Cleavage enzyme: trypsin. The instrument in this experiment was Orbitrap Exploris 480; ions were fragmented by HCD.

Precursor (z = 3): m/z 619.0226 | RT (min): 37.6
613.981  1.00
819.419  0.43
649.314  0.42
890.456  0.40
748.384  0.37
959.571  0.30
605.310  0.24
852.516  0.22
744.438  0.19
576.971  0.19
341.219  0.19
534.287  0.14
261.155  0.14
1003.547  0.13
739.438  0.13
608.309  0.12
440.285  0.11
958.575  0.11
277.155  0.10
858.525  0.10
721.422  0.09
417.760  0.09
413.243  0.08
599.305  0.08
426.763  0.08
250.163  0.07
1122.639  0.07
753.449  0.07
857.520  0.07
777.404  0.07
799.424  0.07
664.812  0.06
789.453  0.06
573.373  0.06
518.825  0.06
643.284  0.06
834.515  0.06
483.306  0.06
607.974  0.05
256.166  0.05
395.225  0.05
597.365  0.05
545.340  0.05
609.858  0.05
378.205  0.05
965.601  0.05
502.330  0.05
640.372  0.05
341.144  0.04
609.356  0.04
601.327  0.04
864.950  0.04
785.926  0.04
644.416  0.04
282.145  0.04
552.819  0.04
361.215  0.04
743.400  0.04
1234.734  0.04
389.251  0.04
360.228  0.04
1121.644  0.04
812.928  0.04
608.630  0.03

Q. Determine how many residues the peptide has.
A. It contains 19 residues.

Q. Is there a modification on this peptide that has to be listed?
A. The answer is no.

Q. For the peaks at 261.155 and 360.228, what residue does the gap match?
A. gap=99.073; residue=valine (V); residue mass=99.068

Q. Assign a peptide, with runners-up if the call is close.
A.
#1 LVQVPTTLLAAVDSSVGGK, 99%

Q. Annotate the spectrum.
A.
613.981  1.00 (n/a)
819.419  0.43 (y9)
649.314  0.42 (y7)
890.456  0.40 (y10)
748.384  0.37 (y8)
959.571  0.30 (n/a)
605.310  0.24 (n/a)
852.516  0.22 (b8)
744.438  0.19 (n/a)
576.971  0.19 (n/a)
341.219  0.19 (b3)
534.287  0.14 (y6)
261.155  0.14 (y3)
1003.547  0.13 (y11)
739.438  0.13 (b7)
608.309  0.12 (n/a)
440.285  0.11 (b4)
958.575  0.11 (n/a)
277.155  0.10 (n/a)
858.525  0.10 (n/a)
721.422  0.09 (b7-H2O)
417.760  0.09 (n/a)
413.243  0.08 (n/a)
599.305  0.08 (n/a)
426.763  0.08 (n/a)
250.163  0.07 (n/a)
1122.639  0.07 (n/a)
753.449  0.07 (n/a)
857.520  0.07 (n/a)
777.404  0.07 (n/a)
799.424  0.07 (n/a)
664.812  0.06 (n/a)
789.453  0.06 (n/a)
573.373  0.06 (n/a)
518.825  0.06 (n/a)
643.284  0.06 (n/a)
834.515  0.06 (b8-H2O)
483.306  0.06 (n/a)
607.974  0.05 (n/a)
256.166  0.05 (int LAA)
395.225  0.05 (n/a)
597.365  0.05 (n/a)
545.340  0.05 (n/a)
609.858  0.05 (n/a)
378.205  0.05 (n/a)
965.601  0.05 (b9)
502.330  0.05 (n/a)
640.372  0.05 (n/a)
341.144  0.04 (n/a)
609.356  0.04 (n/a)
601.327  0.04 (n/a)
864.950  0.04 (n/a)
785.926  0.04 (n/a)
644.416  0.04 (n/a)
282.145  0.04 (n/a)
552.819  0.04 (n/a)
361.215  0.04 (n/a)
743.400  0.04 (n/a)
1234.734  0.04 (n/a)
389.251  0.04 (n/a)
360.228  0.04 (y4)
1121.644  0.04 (n/a)
812.928  0.04 (n/a)
608.630  0.03 (n/a)

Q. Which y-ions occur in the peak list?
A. y3, y4, y6, y7, y8, y9, y10 and y11.

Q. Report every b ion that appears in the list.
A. b3, b4, b7, b8 and b9.

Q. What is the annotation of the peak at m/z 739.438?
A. The peak at m/z 739.438 comes from b7, that is, the first 7 residues (LVQVPTT), charge 1+.